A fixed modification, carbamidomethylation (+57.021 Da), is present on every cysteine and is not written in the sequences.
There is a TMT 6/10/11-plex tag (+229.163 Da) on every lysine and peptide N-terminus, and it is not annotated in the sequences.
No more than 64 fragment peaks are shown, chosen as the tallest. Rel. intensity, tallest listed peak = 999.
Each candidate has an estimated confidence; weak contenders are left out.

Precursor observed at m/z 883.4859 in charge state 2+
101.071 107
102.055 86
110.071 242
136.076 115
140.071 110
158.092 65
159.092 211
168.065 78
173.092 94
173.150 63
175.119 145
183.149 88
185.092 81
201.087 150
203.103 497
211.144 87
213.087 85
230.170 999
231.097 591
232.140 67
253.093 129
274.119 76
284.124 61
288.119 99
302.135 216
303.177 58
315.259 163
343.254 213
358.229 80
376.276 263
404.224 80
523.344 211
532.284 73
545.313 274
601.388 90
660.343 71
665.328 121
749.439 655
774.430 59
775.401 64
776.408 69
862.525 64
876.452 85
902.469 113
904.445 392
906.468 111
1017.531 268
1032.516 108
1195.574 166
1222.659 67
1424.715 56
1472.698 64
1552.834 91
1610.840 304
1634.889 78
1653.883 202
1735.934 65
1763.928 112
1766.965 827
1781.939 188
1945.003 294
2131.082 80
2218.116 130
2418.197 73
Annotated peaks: 376.276 = y1 +K, 523.344 = y2 +F, 749.439 = y4 +PE, 862.525 = y5 +L, 343.254 = b1 +I, 545.313 = b3 +SD, 775.401 = b5 +TE, 904.445 = b6 +E, 1017.531 = b7 +L, 315.259 = a1, 876.452 = a6, 102.055 = E immonium, 230.170 = intact tag
Likeliest peptide: ISDTEELPEFK
Probability correct: 99%
Modified residues: only the fixed ones | Elemental formula: C74[13C]8H130N14[15N]2O26 | Theoretical neutral mass: 1764.9551 Da | Backbone bonds with an ion: 7 of 10 | Observed mass: 1764.957 Da | Order taken from the database: S2-D3, T4-E5, P8-E9

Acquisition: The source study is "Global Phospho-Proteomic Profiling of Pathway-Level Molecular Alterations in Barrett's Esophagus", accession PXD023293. Taxon: Homo sapiens. Proteins were digested with trypsin. Data acquired on Q Exactive HF-X. Fragment m/z values are singly charged equivalents where a charge could be assigned, and as recorded otherwise.